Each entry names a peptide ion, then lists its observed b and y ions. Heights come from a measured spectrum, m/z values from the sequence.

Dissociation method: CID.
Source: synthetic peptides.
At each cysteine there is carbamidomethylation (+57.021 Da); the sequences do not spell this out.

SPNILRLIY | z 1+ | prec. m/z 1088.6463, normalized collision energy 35
412.219:14 b(4)|525.303:11 b(5)|564.350:7 y(4)|677.434:8 y(5)|681.404:72 b(6)|790.519:12 y(6)
794.488:48 b(7)|904.561:37 y(7)|907.572:100 b(8)|1001.614:7 y(8)

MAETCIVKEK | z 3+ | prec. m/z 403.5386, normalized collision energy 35
147.113:2 y(1)|203.085:8 b(2)|276.155:2 y(2)|308.705:2 y(5)²⁺|332.127:2 b(3)|388.720:6 y(6)²⁺
433.175:1 b(4)|439.244:13 y(7)²⁺|467.230:4 b(8)²⁺|503.319:3 y(4)|503.766:51 y(8)²⁺|531.752:4 b(9)²⁺
539.284:100 y(9)²⁺|593.206:2 b(5)

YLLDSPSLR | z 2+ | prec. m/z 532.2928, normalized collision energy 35
277.155:39 b(2)|390.239:10 b(3)|394.219:2 y(7)²⁺|450.761:1 y(8)²⁺|472.288:13 y(4)|505.266:11 b(4)
559.320:20 y(5)|592.298:6 b(5)|674.347:38 y(6)|787.431:100 y(7)|900.515:2 y(8)

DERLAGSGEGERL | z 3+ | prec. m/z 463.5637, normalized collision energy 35
237.637:2 y(4)²⁺|245.077:3 b(2)|288.203:5 y(2)|293.153:6 b(5)²⁺|302.158:3 y(5)²⁺|321.664:6 b(6)²⁺
330.669:21 y(6)²⁺|365.180:12 b(7)²⁺|374.185:9 y(7)²⁺|393.691:25 b(8)²⁺|401.178:3 b(3)|402.696:12 y(8)²⁺
417.246:10 y(3)|438.215:3 y(9)²⁺|474.267:100 y(4)|486.723:6 b(10)²⁺|494.757:1 y(10)²⁺|514.262:6 b(4)
551.244:2 b(11)²⁺|572.807:8 y(11)²⁺|585.299:23 b(5)|603.310:19 y(5)|629.295:8 b(12)²⁺|642.321:11 b(6)
660.331:13 y(6)|729.353:17 b(7)|786.374:9 b(8)|804.385:3 y(8)